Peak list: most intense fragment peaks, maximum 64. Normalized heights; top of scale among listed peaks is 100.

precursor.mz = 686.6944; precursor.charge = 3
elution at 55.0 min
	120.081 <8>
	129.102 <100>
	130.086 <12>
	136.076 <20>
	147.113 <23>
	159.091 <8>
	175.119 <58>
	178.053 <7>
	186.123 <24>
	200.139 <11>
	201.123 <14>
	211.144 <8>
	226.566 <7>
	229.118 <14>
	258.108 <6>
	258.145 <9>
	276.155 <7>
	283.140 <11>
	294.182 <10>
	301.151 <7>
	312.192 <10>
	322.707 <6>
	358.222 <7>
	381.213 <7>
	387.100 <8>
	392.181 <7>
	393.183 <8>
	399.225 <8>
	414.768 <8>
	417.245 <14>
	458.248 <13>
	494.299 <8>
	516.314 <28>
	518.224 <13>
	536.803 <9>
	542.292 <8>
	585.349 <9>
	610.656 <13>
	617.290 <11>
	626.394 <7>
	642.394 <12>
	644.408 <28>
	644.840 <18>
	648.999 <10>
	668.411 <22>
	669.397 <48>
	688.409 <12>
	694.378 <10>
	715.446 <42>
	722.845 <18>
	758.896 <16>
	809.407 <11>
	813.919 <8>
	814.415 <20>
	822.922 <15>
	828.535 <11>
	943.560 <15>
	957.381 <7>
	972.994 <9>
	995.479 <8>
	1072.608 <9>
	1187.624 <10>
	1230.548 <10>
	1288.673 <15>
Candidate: IDGKQEVTDEDIAKVIER (0.99)
Molecular formula: C87H148N24O33
Share of listed intensity explained: 51%
Bonds covered: 15 of 17
From protein: ATPase with chaperone activity, ATP-binding subunit (Ferpe_0227, H9UA35)
Measured neutral mass: 2057.061 Da
Order taken from the database: G3-K4, I16-E17
Fragment ions:
175.119  y1+
417.245  y3+
516.314  y4+
644.408  y5+
322.707  y5++
715.446  y6+
828.535  y7+
414.768  y7++
943.560  y8+
1072.608  y9+
536.803  y9++
1187.624  y10+
1288.673  y11+
644.840  y11++
694.378  y12++
758.896  y13++
822.922  y14++
610.656  y16+++
972.994  y17++
648.999  y17+++
229.118  b2+
542.292  b5+
1230.548  b11+
626.394  y5-H2O+
813.919  y14-H2O++
814.415  y14-NH3++
201.123  a2+
258.145  a3+
186.123  int GK
200.139  int AK
258.108  int QE
301.151  int DGK

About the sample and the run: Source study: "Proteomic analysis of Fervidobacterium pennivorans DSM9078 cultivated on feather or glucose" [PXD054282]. The sample was taken from Fervidobacterium pennivorans DSM 9078. Sample details: strain: DSM 9078; genome: CP003260. Protease for the digest: trypsin. MS used: Orbitrap Exploris 480.